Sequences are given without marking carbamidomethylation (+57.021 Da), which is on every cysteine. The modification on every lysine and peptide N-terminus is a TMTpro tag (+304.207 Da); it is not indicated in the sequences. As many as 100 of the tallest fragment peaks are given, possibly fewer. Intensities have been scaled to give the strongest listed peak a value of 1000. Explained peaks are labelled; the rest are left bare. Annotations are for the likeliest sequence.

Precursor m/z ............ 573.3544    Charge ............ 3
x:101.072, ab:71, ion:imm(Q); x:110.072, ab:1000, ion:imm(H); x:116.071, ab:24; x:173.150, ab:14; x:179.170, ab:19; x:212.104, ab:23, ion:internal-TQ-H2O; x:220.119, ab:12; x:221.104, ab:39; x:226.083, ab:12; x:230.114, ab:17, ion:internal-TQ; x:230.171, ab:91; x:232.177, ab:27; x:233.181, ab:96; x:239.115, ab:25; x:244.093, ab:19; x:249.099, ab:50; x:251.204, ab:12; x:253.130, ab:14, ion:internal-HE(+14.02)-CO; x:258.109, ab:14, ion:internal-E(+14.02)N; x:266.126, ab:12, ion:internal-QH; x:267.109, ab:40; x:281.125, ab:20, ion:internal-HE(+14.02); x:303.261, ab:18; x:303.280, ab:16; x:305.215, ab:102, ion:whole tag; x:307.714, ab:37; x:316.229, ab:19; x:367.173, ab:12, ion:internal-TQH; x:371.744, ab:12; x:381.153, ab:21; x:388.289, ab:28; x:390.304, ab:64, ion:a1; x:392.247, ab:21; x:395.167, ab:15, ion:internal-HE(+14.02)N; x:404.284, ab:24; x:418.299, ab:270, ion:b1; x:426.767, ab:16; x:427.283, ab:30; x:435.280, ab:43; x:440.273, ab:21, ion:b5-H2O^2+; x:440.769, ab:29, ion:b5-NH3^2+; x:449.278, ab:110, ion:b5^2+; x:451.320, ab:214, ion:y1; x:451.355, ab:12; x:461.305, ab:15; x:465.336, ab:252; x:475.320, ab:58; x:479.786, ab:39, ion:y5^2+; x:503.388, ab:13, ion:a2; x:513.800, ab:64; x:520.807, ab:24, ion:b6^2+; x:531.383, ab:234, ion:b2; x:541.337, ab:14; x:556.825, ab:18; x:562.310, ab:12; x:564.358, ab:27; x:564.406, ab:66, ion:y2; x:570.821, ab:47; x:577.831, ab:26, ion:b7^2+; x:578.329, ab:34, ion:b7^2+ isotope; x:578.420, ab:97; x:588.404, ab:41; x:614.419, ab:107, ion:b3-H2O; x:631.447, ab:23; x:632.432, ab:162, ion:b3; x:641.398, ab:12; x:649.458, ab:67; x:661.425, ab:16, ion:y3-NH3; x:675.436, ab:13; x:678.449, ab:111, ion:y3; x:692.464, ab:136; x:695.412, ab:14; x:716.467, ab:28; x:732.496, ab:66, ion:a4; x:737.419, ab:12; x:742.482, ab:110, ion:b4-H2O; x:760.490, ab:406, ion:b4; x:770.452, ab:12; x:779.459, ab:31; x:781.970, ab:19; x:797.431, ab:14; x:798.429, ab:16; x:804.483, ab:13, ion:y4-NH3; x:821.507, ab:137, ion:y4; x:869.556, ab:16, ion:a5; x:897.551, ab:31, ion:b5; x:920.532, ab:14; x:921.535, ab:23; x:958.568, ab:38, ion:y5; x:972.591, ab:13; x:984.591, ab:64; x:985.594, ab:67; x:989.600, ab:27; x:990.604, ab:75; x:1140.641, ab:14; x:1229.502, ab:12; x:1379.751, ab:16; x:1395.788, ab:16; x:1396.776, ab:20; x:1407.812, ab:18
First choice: LLTQHE(+14.02)NIK, probability 45%
Observed mass: 1717.041 Da

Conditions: The sample is from Homo sapiens. Sample conditions: material: cells; health: childhood B cell precursor acute lymphoblastic leukemia; extract: soluble protein after heat treatment; fraction: 57. Proteins were proteolysed with trypsin. The fragmentation method was HCD, and the measurements were made on Q Exactive HF.